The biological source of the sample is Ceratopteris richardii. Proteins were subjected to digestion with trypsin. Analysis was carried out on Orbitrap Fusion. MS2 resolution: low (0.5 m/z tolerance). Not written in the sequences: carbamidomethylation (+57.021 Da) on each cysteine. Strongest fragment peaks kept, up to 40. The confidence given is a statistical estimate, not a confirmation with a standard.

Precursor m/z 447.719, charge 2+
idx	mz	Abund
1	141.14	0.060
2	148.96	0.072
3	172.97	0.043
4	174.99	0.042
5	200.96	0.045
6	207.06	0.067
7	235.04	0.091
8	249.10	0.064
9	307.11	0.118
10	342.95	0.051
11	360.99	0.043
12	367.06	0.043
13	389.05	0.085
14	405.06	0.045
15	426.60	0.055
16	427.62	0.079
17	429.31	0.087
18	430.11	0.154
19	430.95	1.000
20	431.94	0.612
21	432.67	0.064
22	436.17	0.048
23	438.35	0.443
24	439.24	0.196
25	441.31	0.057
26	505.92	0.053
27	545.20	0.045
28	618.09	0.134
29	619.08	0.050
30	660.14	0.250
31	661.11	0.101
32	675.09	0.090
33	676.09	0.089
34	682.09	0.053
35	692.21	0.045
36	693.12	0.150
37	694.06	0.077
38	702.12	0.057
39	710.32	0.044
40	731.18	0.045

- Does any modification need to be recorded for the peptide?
  Negative.

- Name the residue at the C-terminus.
  That is arginine (R).

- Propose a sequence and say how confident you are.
  YADGVVDR, probability 0.95

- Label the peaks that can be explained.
  y1+ = 174.99, y3+ = 389.05, y5+ = 545.20, y6+ = 660.14, y7+ = 731.18, b2+ = 235.04, b5+ = 505.92, b7-H2O+ = 702.12, a2+ = 207.06, a7+ = 692.21, precursor-H2O++ = 438.35, y6+ M+1 = 661.11

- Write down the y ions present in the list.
  y1, y3, y5, y6 and y7.

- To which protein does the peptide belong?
  Peptidase S9 prolyl oligopeptidase catalytic domain-containing protein (KP509_03G055600, A0A8T2V7W9), residues 197 to 204.

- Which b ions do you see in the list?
  b2 and b5.

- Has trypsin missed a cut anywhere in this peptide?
  Missed sites: 0.